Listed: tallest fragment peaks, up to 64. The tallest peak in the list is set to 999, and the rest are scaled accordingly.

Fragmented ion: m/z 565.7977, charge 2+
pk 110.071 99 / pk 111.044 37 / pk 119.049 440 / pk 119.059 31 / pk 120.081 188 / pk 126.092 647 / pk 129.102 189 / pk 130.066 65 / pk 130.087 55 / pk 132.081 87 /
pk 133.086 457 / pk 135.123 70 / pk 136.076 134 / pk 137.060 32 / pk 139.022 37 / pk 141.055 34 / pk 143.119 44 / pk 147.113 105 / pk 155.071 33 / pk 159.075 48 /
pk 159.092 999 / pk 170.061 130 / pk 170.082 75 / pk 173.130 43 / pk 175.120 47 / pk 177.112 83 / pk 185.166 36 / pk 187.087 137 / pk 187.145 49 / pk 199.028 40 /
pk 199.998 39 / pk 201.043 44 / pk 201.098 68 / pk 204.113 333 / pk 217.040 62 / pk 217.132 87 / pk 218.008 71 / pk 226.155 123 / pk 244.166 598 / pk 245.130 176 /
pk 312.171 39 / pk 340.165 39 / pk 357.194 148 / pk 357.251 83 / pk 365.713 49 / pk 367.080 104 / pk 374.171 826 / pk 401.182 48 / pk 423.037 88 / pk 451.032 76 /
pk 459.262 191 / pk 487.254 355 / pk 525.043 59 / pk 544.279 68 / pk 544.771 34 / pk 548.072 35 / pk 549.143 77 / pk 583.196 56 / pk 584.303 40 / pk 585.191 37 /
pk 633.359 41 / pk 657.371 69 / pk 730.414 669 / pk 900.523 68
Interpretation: WK(mal)PFEIPK [99%]
PTMs: malonylation on K2
Chemical formula: C56H79N11O14
Calculated mass: 1129.5808 Da
Matched intensity: 48%
Bond coverage: 5 of 7
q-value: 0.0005
Protein: Homogentisate 1,2-dioxygenase (Hgd, O09173)
Organism: Mus musculus
Peak labels:
pk 110.071 99 = n/a / pk 111.044 37 = n/a / pk 119.049 440 = n/a / pk 119.059 31 = n/a / pk 120.081 188 = immonium F / pk 126.092 647 = n/a / pk 129.102 189 = y1-H2O / pk 130.066 65 = n/a / pk 130.087 55 = y1-NH3 / pk 132.081 87 = n/a /
pk 133.086 457 = n/a / pk 135.123 70 = n/a / pk 136.076 134 = n/a / pk 137.060 32 = n/a / pk 139.022 37 = n/a / pk 141.055 34 = n/a / pk 143.119 44 = n/a / pk 147.113 105 = y1 / pk 155.071 33 = n/a / pk 159.075 48 = n/a /
pk 159.092 999 = immonium W / pk 170.061 130 = n/a / pk 170.082 75 = n/a / pk 173.130 43 = n/a / pk 175.120 47 = n/a / pk 177.112 83 = n/a / pk 185.166 36 = n/a / pk 187.087 137 = n/a / pk 187.145 49 = n/a / pk 199.028 40 = n/a /
pk 199.998 39 = n/a / pk 201.043 44 = n/a / pk 201.098 68 = n/a / pk 204.113 333 = n/a / pk 217.040 62 = n/a / pk 217.132 87 = n/a / pk 218.008 71 = n/a / pk 226.155 123 = y2-H2O / pk 244.166 598 = y2 / pk 245.130 176 = n/a /
pk 312.171 39 = n/a / pk 340.165 39 = n/a / pk 357.194 148 = y6-NH3 2+ / pk 357.251 83 = y3 / pk 365.713 49 = y6 2+ / pk 367.080 104 = n/a / pk 374.171 826 = internal PFE / pk 401.182 48 = b2 / pk 423.037 88 = n/a / pk 451.032 76 = n/a /
pk 459.262 191 = n/a / pk 487.254 355 = internal PFEI / pk 525.043 59 = n/a / pk 544.279 68 = n/a / pk 544.771 34 = n/a / pk 548.072 35 = n/a / pk 549.143 77 = n/a / pk 583.196 56 = n/a / pk 584.303 40 = n/a / pk 585.191 37 = n/a /
pk 633.359 41 = y5 / pk 657.371 69 = n/a / pk 730.414 669 = y6 / pk 900.523 68 = n/a

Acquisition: The sample was taken from Mus musculus. The sample: material: liver; genotype: Acsf3 knockdown (sh-Acsf3); time: 21 hour; extract: anti-malonyl-lysine antibody enrichment; spike-in: heavy SILAC liver reference mix. Proteins were cut into peptides with trypsin. For these measurements the instrument was Orbitrap Exploris 480 and fragmentation was done by HCD.